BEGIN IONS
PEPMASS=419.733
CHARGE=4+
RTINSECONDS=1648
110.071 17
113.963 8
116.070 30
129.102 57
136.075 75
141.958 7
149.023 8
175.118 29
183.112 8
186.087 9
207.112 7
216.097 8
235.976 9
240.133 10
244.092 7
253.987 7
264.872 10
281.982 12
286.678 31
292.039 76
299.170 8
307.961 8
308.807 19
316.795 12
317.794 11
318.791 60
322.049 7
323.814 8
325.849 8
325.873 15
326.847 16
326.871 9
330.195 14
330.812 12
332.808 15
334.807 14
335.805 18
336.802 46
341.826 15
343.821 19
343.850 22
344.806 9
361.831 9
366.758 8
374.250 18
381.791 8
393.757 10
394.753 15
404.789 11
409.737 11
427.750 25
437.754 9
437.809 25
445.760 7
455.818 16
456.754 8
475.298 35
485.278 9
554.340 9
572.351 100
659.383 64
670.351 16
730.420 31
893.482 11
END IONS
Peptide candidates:
* INEKLGQYASPTAKR	very high
Modified residues: none
Formula: C73H122N22O23
Theoretical neutral mass: 1674.9053 Da
Explained intensity: 34%
Bonds covered: 7 of 14
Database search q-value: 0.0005
Measured neutral mass: 1674.903 Da
Identified fragments: 136.075 -> imm Y | 175.118 -> y1 | 286.678 -> y5++ | 299.170 -> int LGQ | 330.195 -> y6++ | 374.250 -> y3 | 475.298 -> y4 | 554.340 -> y5-H2O | 572.351 -> y5 | 659.383 -> y6 | 730.420 -> y7 | 893.482 -> y8

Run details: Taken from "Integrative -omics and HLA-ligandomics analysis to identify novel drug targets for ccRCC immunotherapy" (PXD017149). The specimen is from Homo sapiens. Sample conditions: material: tumor tissue; clinical group: clear cell renal cell carcinoma; extract: HLA class II peptides (Tü39 and L243 immunoprecipitation). Digestion protocol: none (no protease). The fragmentation method was HCD, and the measurements were made on LTQ Orbitrap.